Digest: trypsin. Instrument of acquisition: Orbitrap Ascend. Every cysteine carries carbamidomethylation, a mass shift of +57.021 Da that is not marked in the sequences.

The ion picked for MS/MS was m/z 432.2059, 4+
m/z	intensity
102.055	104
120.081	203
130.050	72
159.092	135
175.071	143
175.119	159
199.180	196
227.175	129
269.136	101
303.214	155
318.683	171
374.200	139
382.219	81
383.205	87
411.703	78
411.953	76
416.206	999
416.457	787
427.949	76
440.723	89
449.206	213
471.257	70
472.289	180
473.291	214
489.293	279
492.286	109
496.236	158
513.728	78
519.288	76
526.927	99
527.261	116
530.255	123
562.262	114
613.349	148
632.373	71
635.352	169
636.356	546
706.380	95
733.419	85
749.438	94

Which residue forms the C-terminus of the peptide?
R (arginine).

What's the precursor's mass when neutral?
Evaluating 4 × (m/z − 1.00728) gives 1724.794 Da.

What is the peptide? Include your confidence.
M[Oxidation]GRIEDQDEFWKR, near certain

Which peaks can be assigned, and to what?
imm(E)	102.055
imm(F)	120.081
imm(W)	159.092
y1	175.119
y2	303.214
y4++	318.683
y5-H2O++	374.200
y5++	383.205
parent-CH4SO++++	416.206
parent-CH4SO++++ 13C	416.457
parent-NH3++++	427.949
y6++	440.723
y3	489.293
y7-NH3++	496.236
y12+++	526.927
y12+++ 13C	527.261
y8++	562.262
y4	636.356

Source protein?
Condensin complex subunit dpy-26 (dpy-26, G5EGE9), residues 1195 to 1207.

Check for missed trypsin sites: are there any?
Missed sites: 2, after R3 and K12.

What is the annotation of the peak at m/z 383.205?
The signal at m/z 383.205 is annotated y5++: the last 5 residues (EFWKR), charge 2+.